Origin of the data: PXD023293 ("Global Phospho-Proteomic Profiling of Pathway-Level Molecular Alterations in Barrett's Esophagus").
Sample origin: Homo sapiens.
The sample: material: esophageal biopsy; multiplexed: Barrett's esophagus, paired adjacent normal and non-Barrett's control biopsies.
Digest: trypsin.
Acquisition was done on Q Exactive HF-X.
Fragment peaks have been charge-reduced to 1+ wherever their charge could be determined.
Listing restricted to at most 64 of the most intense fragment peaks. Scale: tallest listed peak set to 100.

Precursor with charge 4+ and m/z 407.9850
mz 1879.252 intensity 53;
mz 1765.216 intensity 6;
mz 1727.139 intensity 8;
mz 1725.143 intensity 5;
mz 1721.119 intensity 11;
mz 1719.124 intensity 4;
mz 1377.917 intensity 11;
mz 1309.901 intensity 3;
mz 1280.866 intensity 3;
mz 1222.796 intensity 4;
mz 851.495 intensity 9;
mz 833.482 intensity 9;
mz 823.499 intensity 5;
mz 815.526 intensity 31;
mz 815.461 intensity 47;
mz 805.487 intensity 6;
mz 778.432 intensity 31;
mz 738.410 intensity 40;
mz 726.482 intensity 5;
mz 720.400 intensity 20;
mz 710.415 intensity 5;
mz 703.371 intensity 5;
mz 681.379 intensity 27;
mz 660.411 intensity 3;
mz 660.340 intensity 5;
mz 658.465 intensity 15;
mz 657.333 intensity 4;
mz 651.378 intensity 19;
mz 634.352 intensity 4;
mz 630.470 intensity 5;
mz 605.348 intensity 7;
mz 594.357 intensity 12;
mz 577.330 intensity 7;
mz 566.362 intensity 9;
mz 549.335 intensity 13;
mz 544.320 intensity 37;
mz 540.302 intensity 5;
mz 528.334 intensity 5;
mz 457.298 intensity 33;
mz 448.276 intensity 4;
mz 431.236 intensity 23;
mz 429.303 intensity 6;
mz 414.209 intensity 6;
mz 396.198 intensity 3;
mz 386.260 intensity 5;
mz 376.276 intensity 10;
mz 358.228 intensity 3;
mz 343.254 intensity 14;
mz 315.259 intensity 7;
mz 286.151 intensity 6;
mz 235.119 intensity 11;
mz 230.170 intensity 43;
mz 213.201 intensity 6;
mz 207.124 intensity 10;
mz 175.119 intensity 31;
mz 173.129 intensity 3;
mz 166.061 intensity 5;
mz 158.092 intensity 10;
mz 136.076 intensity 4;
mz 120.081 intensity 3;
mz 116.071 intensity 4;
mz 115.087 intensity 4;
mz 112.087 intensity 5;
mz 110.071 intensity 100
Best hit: (tmt)-INHGSLPHLQQR, secure, 99%
PTMs: a TMT 6/10/11-plex tag on the N-terminus | Error: -0.0 ppm | Bond coverage: 10 of 11 | From protein: V-set and immunoglobulin domain-containing protein 8 (VSIG8, P0DPA2) | Taxon: Homo sapiens | Residues the ladder does not order: none
Fragment matches:
175.119: y1
431.236: y3
544.320: y4
681.379: y5
778.432: y6
343.254: b1
457.298: b2
594.357: b3
651.378: b4
738.410: b5
851.495: b6
158.092: y1-NH3
286.151: y2-NH3
414.209: y3-NH3
577.330: b3-NH3
634.352: b4-NH3
720.400: b5-H2O
833.482: b6-H2O
315.259: a1
429.303: a2
566.362: a3
710.415: a5
823.499: a6
207.124: int. PH-CO
235.119: int. PH
110.071: immonium H
112.087: immonium R-NH3
230.170: whole tag